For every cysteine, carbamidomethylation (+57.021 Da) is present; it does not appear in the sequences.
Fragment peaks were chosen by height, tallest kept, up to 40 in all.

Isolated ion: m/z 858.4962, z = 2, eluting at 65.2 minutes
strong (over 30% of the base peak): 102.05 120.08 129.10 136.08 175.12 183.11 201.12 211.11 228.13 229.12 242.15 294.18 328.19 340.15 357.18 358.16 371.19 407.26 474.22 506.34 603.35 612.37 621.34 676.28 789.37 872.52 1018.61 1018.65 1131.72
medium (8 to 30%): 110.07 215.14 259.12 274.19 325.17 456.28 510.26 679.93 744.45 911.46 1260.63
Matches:
#1 EVEVQLGIVKDVLFK (99%)
Elemental formula: C80H134N18O23; Calculated mass: 1714.9869 Da; Matched intensity: 52%; Backbone bonds with an ion: 7 of 14; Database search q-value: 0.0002
Identified fragments:
- y2, 294.18
- y3, 407.26
- y4, 506.34
- y9, 1018.61
- y10, 1131.72
- y12++, 679.93
- y13++, 744.45
- b2, 229.12
- b3, 358.16
- y1-H2O, 129.10
- y5-H2O, 603.35
- b2-H2O, 211.11
- b3-H2O, 340.15
- a1, 102.05
- a2, 201.12
- EVQ internal, 357.18
- imm. F, 120.08

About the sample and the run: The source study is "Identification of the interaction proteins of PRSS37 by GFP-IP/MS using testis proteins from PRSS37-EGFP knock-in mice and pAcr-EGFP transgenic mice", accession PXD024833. Sample organism: Mus musculus. Conditions of this sample: material: testis; genotype: PRSS37-EGFP knock-in heterozygous; extract: anti-GFP immunoprecipitation. The enzyme used for digestion was trypsin. Spectra from TripleTOF 5600.